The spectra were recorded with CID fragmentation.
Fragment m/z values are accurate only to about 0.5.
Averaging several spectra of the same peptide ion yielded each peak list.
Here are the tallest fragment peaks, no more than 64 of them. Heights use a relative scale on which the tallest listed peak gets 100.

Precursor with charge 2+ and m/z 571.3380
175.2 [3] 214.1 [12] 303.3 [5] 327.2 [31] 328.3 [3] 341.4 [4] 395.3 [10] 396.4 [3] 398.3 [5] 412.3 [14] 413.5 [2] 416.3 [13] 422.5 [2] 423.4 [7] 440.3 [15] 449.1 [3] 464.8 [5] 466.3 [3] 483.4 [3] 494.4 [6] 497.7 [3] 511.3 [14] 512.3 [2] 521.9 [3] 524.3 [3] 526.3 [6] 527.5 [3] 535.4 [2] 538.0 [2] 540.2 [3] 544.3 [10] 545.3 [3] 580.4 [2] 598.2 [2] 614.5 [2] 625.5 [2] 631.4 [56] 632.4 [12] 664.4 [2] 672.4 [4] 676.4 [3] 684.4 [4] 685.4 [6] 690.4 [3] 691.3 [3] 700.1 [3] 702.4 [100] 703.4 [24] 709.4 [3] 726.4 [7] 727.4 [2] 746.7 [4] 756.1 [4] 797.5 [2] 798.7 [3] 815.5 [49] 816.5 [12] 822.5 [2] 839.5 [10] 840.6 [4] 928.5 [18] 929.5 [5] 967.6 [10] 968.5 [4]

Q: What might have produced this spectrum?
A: VNLIASQIQR 99%

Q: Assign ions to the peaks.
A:
m/z 175.2: y1
m/z 303.3: y2
m/z 416.3: y3
m/z 544.3: y4
m/z 631.4: y5
m/z 702.4: y6
m/z 815.5: y7
m/z 928.5: y8
m/z 464.8: y8++
m/z 214.1: b2
m/z 327.2: b3
m/z 440.3: b4
m/z 511.3: b5
m/z 726.4: b7
m/z 839.5: b8
m/z 967.6: b9
m/z 398.3: y3-H2O
m/z 526.3: y4-H2O
m/z 684.4: y6-H2O
m/z 685.4: y6-NH3
m/z 797.5: y7-H2O
m/z 423.4: b4-NH3
m/z 494.4: b5-NH3
m/z 580.4: b6-H2O
m/z 709.4: b7-NH3
m/z 822.5: b8-NH3
m/z 412.3: a4
m/z 512.3: b5 isotope
m/z 545.3: y4 isotope
m/z 632.4: y5 isotope
m/z 703.4: y6 isotope
m/z 727.4: b7 isotope
m/z 816.5: y7 isotope
m/z 840.6: b8 isotope
m/z 929.5: y8 isotope
m/z 968.5: b9 isotope

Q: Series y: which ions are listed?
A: y1, y2, y3, y4, y5, y6, y7 and y8.

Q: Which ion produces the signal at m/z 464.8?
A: At m/z 464.8: y8++, corresponding to the last 8 residues (LIASQIQR), charge 2+.

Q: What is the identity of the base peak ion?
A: The signal at m/z 702.4 is annotated y6: the last 6 residues (ASQIQR), charge 1+.

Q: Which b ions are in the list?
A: b2, b3, b4, b5, b7, b8 and b9.